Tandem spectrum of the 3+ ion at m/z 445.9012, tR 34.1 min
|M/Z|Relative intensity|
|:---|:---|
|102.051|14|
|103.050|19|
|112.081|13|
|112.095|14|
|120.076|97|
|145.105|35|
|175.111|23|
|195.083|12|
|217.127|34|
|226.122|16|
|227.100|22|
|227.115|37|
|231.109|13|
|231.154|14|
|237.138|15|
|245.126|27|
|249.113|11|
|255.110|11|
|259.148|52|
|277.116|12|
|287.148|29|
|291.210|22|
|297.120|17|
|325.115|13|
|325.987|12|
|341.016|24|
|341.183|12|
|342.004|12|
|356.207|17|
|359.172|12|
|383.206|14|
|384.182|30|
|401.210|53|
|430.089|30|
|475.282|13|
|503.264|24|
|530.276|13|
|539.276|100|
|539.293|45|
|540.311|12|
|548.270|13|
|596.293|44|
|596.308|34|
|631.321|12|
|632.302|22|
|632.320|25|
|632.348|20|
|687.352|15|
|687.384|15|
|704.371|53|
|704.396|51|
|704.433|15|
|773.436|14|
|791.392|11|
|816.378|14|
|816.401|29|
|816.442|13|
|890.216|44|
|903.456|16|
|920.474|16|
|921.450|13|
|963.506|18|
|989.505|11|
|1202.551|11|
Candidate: (+144.10)-NPFEFRPER
Probability correct: 95%
Alternatives: none found
Modified residues: an iTRAQ 4-plex tag on the N-terminus
Elemental formula: C58[13C]3H90N17[15N]O16
Monoisotopic mass: 1334.6853 Da
Protein: Cytochrome P450 98A3 (CYP98A3, O22203)
Organism: Arabidopsis thaliana
Neutral mass: 1334.682 Da
Annotated peaks: 231.154: a1, 259.148: b1, 356.207: b2, 383.206: y3-H2O, 384.182: y3-NH3, 401.210: y3, 475.282: a3, 503.264: b3, 530.276: y8-H2O(2+), 539.276: y8(2+), 632.320: b4, 687.352: y5-NH3, 704.396: y5, 816.401: y6-NH3

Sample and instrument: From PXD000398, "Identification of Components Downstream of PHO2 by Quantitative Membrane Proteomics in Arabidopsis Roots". The biological material was derived from Arabidopsis thaliana. Conditions of this sample: material: root; fraction: SCX fraction 48. Digestion was done with trypsin. Instrument: TripleTOF 5600.